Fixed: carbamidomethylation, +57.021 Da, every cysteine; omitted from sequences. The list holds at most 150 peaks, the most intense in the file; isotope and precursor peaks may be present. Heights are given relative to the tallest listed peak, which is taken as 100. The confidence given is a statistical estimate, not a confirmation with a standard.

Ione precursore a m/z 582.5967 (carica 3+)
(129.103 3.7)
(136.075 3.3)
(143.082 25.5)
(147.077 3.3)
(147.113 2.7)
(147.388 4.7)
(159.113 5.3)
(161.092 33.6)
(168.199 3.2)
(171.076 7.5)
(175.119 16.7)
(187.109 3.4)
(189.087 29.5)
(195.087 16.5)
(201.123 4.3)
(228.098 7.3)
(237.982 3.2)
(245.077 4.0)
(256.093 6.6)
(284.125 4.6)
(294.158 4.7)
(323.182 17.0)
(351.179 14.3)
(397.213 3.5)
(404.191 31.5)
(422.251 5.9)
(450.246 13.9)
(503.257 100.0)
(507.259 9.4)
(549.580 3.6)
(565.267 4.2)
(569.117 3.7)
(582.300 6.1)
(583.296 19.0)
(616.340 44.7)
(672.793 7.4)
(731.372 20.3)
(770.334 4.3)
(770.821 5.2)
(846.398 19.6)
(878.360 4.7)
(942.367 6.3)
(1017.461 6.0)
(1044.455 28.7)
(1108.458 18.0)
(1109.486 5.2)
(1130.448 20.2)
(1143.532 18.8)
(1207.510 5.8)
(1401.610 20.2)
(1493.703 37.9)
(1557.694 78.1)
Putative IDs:
1. STGVGHVDM[Oxidation]DDIVNDR - 0.99
PTMs: oxidation on M9 | Chemical formula: C69H112N22O29S | Mass error: -0.2 ppm | Cleavages seen: 11 of 15 | Order not fixed by the main ion series: S1-T2, G3-V4, D8-M9, N14-D15
Ions assigned: [(175.119, "y1"), (404.191, "y3"), (503.257, "y4"), (616.340, "y5"), (731.372, "y6"), (846.398, "y7"), (1108.458, "y9"), (1207.510, "y10"), (672.793, "y11(2+)"), (1401.610, "y12"), (1557.694, "y14"), (189.087, "b2"), (1130.448, "b11"), (1044.455, "y9-CH4SO"), (1143.532, "y10-CH4SO"), (1493.703, "y14-CH4SO"), (770.334, "y14-H2O(2+)"), (171.076, "b2-H2O"), (228.098, "b3-H2O"), (161.092, "a2"), (195.087, "internal-GH"), (294.158, "internal-VGH"), (351.179, "internal-GVGH")]

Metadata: Organisms in this study: Spodoptera frugiperda and Trichoplusia ni. Conditions of this sample: strain: High Five; material: cells; extract: tryptic peptides, high pH reversed-phase prefractionated; method: MaxQuant Andromeda peak list, HCD FTMS. Protease: trypsin. Fragment peaks have been charge-reduced to 1+ wherever their charge could be determined.